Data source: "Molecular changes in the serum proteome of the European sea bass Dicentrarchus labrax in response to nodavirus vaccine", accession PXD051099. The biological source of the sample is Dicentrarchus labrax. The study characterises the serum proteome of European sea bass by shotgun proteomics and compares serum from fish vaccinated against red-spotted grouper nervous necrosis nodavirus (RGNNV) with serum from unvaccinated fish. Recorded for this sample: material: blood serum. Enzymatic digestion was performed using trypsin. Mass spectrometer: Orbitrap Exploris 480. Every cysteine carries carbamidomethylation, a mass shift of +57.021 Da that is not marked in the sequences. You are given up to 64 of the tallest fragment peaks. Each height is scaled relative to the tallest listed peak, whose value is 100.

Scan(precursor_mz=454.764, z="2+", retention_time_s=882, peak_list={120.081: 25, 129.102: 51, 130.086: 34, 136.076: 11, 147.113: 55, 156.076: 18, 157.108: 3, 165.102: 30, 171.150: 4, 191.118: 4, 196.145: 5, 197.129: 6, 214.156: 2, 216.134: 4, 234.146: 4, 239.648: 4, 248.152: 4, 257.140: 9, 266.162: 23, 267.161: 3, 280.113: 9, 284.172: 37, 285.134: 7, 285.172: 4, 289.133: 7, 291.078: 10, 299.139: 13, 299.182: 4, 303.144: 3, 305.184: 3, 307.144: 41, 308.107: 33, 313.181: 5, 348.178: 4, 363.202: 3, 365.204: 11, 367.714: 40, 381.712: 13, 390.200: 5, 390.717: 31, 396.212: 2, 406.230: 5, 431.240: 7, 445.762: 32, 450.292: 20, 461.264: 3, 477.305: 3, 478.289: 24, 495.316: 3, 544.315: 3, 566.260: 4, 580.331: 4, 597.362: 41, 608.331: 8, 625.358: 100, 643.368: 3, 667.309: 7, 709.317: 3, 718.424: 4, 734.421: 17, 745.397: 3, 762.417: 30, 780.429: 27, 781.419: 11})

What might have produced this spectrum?
- RAHLFHK - probable

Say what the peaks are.
y1 +K = 147.113; y2 +H = 284.172; y3 +F = 431.240; b3 +RAH = 365.204; b4 +L = 478.289; b4^2+ = 239.648; b5 +F = 625.358; b5^2+ = 313.181; b6 +H = 762.417; b6^2+ = 381.712; y1-18 = 129.102; y1-17 = 130.086; y2-18 = 266.162; b3-17 = 348.178; b4-17 = 461.264; b5-17 = 608.331; b6-17 = 745.397; a4 = 450.292; a5 = 597.362; a6 = 734.421; precursor-18^2+ = 445.762; internal FH-28 = 257.140; internal FH = 285.134; imm(F) = 120.081

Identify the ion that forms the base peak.
Ion: b5. m/z: 625.358. Corresponds to the first 5 residues (RAHLF), charge 1+.

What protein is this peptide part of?
Vitellogenin domain-containing protein (apobb.1, A0A8C4GX89), residues 328 to 334 (not unique: other genes encoding it, 1).

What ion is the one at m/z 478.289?
The m/z 478.289 peak is b4, meaning the first 4 residues (RAHL), charge 1+.